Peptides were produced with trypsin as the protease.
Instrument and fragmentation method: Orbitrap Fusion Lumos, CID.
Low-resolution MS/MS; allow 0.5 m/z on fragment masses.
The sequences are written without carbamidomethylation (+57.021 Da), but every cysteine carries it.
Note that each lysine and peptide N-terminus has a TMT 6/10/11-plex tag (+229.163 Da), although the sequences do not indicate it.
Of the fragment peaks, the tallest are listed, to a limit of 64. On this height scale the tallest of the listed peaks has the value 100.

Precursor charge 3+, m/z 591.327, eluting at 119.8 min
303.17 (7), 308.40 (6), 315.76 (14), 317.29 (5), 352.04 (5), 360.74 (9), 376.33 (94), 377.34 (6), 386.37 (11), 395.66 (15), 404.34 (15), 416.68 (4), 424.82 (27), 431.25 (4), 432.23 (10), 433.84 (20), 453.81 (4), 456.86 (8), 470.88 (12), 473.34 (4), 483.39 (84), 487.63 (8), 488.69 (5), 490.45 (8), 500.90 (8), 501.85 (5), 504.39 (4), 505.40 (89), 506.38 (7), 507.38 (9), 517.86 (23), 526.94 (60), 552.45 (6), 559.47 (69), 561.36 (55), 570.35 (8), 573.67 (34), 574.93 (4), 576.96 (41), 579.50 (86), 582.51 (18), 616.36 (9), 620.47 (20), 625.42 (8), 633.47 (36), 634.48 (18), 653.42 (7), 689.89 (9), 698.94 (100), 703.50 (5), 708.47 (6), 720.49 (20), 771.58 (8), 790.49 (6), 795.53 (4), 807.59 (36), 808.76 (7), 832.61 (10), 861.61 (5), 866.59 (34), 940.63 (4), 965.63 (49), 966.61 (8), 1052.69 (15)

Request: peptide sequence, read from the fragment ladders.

In neutral form, the 3+ precursor at m/z 591.327 has a mass of 1770.959 Da.

From a start of water plus a proton (19.018), the y ions read from the C-terminal end:
y1 376.33: +357.31 = K(+229.16)
y2 505.40: +129.07 = E
y3 633.47: +128.07 = Q
y4 720.49: +87.02 = S
y5 807.59: +87.10 = S
Going from the last y ion to the whole peptide (MH+): 964.38 = an unresolved gap

b series, reading in from the N-terminus, initial value a proton (1.007):
b ion 708.47: +707.46 = an unresolved gap
b ion 795.53: +87.06 = S
b ion 866.59: +71.06 = A
b ion 965.63: +99.04 = V
b ion 1052.69: +87.06 = S

Reading, N- to C-terminus: {707.46}SAVSSQEK (unresolved stretches are given as masses).

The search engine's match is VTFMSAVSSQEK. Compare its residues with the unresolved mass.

The gap of 707.46 is [TMT6plex]-VTFM, calculated 707.388.
Calculated mass 1770.959 Da; observed 1770.959 Da.

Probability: 99%
Peak identities:
mz,ion
376.33,y1
505.40,y2
633.47,y3
317.29,y3 2+
720.49,y4
360.74,y4 2+
807.59,y5
404.34,y5 2+
453.81,y6 2+
708.47,b4
795.53,b5
866.59,b6
433.84,b6 2+
965.63,b7
483.39,b7 2+
1052.69,b8
526.94,b8 2+
570.35,b9 2+
698.94,b11 2+
616.36,y3-NH3
703.50,y4-NH3
790.49,y5-NH3
559.47,b3-H2O
424.82,b6-H2O 2+
517.86,b8-H2O 2+
561.36,b9-H2O 2+
625.42,b10-H2O 2+
689.89,b11-H2O 2+
377.34,y1 isotope
506.38,y2 isotope
808.76,y5 isotope
966.61,b7 isotope